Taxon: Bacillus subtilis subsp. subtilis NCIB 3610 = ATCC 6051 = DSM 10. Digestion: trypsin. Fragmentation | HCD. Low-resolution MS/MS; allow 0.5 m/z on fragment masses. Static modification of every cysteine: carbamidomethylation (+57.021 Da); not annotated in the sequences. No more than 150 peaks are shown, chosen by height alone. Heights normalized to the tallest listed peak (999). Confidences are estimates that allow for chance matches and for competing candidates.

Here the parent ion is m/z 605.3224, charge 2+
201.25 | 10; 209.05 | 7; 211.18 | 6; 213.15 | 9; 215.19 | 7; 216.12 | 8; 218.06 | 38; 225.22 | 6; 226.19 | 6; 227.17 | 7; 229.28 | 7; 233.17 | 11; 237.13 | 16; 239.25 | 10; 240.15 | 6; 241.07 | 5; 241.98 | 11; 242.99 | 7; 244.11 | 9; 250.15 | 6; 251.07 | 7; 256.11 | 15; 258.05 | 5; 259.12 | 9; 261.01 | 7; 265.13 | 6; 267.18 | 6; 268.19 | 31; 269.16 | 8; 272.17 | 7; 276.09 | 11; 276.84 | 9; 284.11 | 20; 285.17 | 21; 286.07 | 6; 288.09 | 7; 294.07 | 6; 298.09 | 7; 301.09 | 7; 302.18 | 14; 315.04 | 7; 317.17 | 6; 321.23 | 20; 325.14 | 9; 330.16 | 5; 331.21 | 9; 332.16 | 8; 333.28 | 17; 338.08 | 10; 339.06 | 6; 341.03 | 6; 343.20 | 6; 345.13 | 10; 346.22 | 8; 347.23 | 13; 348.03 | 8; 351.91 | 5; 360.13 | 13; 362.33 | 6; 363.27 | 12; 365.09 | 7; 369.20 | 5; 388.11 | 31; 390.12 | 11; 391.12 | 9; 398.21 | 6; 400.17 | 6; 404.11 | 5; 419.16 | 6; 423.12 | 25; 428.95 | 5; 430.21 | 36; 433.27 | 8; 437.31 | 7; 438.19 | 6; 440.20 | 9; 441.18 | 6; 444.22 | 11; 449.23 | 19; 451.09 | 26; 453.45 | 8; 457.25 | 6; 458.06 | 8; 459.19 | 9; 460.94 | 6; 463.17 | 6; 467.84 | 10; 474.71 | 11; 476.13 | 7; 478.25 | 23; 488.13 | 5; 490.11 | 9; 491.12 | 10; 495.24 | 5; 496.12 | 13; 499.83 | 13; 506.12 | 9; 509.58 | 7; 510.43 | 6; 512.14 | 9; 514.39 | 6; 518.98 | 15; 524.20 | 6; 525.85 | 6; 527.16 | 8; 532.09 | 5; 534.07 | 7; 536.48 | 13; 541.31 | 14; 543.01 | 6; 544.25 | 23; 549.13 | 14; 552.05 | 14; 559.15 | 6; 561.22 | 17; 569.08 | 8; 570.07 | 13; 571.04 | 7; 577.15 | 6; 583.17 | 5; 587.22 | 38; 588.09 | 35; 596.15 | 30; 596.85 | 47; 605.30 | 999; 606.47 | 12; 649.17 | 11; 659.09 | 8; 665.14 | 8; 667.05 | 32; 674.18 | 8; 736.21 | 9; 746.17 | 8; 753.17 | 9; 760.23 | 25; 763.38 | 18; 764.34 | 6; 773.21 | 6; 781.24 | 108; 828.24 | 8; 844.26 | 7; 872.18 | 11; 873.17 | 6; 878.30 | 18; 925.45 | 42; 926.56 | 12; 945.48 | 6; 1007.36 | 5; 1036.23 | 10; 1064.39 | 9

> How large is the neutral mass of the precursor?
Using (m/z − 1.00728) × 2, the mass is 1208.630 Da.

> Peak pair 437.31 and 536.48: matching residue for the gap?
The gap is 99.17, which matches valine (V), residue mass 99.07.

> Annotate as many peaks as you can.
267.18 → b2-H2O
268.19 → b2-NH3
285.17 → b2
333.28 → y5++
338.08 → y2
437.31 → y3
536.48 → y4
541.31 → y8++
925.45 → y7
926.56 → y7 iso1

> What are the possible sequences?
QRPYEVVYR
Posterior probability: 98%
Competing matches: nothing close

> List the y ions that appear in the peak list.
y2, y3, y4, y5, y7 and y8.

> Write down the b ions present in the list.
b2.

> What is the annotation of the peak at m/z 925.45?
The ion y7 gives the peak at m/z 925.45; it corresponds to the last 7 residues (PYEVVYR), charge 1+.